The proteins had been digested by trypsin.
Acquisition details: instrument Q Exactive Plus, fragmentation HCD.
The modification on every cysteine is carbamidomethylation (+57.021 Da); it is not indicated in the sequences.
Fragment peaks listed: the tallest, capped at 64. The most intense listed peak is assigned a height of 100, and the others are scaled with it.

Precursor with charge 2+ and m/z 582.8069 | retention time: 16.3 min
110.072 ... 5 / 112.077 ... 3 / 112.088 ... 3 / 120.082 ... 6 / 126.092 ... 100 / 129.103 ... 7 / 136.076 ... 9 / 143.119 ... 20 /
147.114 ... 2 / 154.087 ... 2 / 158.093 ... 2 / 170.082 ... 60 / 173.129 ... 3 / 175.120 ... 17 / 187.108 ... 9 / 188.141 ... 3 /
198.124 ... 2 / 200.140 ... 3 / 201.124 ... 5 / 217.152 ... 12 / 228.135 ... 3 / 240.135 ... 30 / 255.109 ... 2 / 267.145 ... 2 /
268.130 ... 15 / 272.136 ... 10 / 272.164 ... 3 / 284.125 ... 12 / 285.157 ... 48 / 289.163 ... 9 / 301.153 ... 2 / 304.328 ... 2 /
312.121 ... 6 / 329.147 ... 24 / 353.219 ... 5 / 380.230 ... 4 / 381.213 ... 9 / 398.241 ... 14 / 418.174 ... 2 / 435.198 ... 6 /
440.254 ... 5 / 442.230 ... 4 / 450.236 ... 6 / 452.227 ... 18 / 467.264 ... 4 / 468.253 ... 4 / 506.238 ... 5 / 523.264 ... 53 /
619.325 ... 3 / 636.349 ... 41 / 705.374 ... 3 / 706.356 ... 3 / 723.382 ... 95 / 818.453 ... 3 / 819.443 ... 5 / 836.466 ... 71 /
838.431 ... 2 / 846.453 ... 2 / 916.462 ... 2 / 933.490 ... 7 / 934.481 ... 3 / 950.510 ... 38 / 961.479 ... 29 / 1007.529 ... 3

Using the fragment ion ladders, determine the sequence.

Since the precursor at m/z 582.8069 has charge 2+, its neutral mass is 1163.599 Da.

y ions, from the C-terminus, starting at water plus a proton (19.018):
y1 175.120: +156.102 = R
y2 289.163: +114.043 = N
y3 452.227: +163.064 = Y
y4 523.264: +71.037 = A
y5 636.349: +113.085 = L/I
y6 723.382: +87.033 = S
y7 836.466: +113.084 = L/I
y8 950.510: +114.044 = N
Delta (MH+ - last y): 214.10 = possibly D + V

b series | from N-terminus | start H+ (1.007):
b ion 329.147: +328.140 = residues left unassigned
b ion 442.230: +113.083 = L/I

Sequence with mass gaps: <gap 214.10>NLSLAYNR. Any L could be I.

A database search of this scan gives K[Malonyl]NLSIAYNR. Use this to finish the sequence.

214.10 = K[Malonyl] (calculated 214.095)
Calculated mass 1163.593 Da; observed 1163.599 Da.

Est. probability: 99%
Marked peaks: 112.088 = imm. R-NH3; 136.076 = imm. Y; 158.093 = y1-NH3; 173.129 = internal-LS-CO; 175.120 = y1; 187.108 = a1; 200.140 = internal-NL-CO; 201.124 = internal-LS; 228.135 = internal-NL; 272.136 = y2-NH3; 272.164 = internal-SIA; 289.163 = y2; 301.153 = a2; 312.121 = b2-NH3; 329.147 = b2; 435.198 = y3-NH3; 442.230 = b3; 452.227 = y3; 506.238 = y4-NH3; 523.264 = y4; 619.325 = y5-NH3; 636.349 = y5; 705.374 = y6-H2O; 706.356 = y6-NH3; 723.382 = y6; 818.453 = y7-H2O; 819.443 = y7-NH3; 836.466 = y7; 933.490 = y8-NH3; 934.481 = y8-NH3 M+1; 950.510 = y8